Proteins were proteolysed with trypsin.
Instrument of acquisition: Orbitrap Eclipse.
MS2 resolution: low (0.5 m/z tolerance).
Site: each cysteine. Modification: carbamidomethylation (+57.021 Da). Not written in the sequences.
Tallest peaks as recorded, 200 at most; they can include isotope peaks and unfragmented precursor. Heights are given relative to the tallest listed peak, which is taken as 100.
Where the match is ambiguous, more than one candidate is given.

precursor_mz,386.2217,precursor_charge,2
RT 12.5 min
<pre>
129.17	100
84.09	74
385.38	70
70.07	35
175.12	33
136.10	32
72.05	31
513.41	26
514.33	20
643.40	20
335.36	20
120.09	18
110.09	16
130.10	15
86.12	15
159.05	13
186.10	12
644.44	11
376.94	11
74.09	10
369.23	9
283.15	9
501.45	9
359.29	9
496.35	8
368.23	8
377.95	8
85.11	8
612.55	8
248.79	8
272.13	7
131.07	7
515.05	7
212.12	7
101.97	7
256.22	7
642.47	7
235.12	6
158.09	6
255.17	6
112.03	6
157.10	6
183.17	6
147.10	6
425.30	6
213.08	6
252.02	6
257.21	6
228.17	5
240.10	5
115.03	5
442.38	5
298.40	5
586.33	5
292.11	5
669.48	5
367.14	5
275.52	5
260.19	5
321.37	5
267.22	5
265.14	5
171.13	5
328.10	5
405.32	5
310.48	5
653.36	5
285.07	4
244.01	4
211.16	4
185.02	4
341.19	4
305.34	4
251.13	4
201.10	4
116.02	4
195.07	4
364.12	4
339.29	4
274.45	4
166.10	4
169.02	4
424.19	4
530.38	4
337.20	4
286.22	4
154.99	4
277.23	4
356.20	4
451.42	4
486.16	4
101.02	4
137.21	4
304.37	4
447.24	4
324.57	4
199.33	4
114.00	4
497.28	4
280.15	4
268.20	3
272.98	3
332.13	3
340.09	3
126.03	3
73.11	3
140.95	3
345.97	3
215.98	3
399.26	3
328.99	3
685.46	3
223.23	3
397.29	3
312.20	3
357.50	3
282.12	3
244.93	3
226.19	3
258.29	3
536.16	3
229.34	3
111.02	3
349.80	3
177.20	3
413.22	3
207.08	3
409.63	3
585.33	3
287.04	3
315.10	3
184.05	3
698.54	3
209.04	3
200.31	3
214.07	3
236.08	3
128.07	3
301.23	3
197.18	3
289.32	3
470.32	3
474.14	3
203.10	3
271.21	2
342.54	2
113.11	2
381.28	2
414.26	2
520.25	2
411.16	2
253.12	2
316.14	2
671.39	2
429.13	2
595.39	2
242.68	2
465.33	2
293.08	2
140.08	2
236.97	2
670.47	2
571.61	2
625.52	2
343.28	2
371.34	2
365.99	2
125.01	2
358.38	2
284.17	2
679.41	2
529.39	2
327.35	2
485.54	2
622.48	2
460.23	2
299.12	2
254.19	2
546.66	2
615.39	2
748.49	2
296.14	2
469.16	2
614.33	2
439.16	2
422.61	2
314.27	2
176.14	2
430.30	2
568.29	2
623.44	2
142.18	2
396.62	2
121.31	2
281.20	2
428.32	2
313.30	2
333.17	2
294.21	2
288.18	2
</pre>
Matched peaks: no ion series assigned
Candidate peptides: unassigned
Precursor neutral mass: 770.429 Da